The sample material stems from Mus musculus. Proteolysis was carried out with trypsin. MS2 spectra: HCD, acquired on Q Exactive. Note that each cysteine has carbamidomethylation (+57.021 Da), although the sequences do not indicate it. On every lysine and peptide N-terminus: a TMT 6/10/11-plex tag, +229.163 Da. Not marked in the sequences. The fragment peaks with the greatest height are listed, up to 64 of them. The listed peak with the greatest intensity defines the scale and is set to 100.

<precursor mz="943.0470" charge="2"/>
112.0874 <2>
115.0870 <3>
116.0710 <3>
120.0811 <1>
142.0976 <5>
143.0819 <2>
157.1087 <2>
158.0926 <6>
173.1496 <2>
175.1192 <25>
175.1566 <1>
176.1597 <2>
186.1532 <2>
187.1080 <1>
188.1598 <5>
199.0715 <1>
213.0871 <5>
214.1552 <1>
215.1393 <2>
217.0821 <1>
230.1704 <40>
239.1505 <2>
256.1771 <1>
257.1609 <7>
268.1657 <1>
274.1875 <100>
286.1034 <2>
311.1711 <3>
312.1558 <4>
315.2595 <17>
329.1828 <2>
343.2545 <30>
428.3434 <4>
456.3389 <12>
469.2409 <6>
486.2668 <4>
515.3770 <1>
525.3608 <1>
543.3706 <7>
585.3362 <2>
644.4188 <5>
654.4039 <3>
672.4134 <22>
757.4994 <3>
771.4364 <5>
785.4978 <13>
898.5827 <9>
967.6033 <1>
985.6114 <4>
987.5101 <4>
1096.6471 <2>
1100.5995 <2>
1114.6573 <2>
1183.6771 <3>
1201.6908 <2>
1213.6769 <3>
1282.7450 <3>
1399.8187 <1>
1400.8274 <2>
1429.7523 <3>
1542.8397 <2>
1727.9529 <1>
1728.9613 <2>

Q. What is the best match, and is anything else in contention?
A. LISEILSESVVPDVR
ID confidence: high
Competing matches: none found

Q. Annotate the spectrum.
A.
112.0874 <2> imm. R-NH3
115.0870 <3> n/a
116.0710 <3> n/a
120.0811 <1> n/a
142.0976 <5> n/a
143.0819 <2> n/a
157.1087 <2> y1-H2O
158.0926 <6> y1-NH3
173.1496 <2> n/a
175.1192 <25> y1
175.1566 <1> n/a
176.1597 <2> n/a
186.1532 <2> n/a
187.1080 <1> int. SV
188.1598 <5> n/a
199.0715 <1> int. SE-H2O
213.0871 <5> int. PD
214.1552 <1> n/a
215.1393 <2> n/a
217.0821 <1> int. SE
230.1704 <40> tag ion
239.1505 <2> n/a
256.1771 <1> y2-H2O
257.1609 <7> y2-NH3
268.1657 <1> n/a
274.1875 <100> y2
286.1034 <2> n/a
311.1711 <3> n/a
312.1558 <4> int. VPD
315.2595 <17> a1
329.1828 <2> n/a
343.2545 <30> b1
428.3434 <4> a2
456.3389 <12> b2
469.2409 <6> y4-NH3
486.2668 <4> y4
515.3770 <1> a3
525.3608 <1> b3-H2O
543.3706 <7> b3
585.3362 <2> y5
644.4188 <5> a4
654.4039 <3> b4-H2O
672.4134 <22> b4
757.4994 <3> a5
771.4364 <5> y7
785.4978 <13> b5
898.5827 <9> b6
967.6033 <1> b7-H2O
985.6114 <4> b7
987.5101 <4> y9
1096.6471 <2> b8-H2O
1100.5995 <2> y10
1114.6573 <2> b8
1183.6771 <3> b9-H2O
1201.6908 <2> b9
1213.6769 <3> y11
1282.7450 <3> b10-H2O
1399.8187 <1> b11
1400.8274 <2> b11 13C
1429.7523 <3> y13
1542.8397 <2> y14
1727.9529 <1> n/a
1728.9613 <2> n/a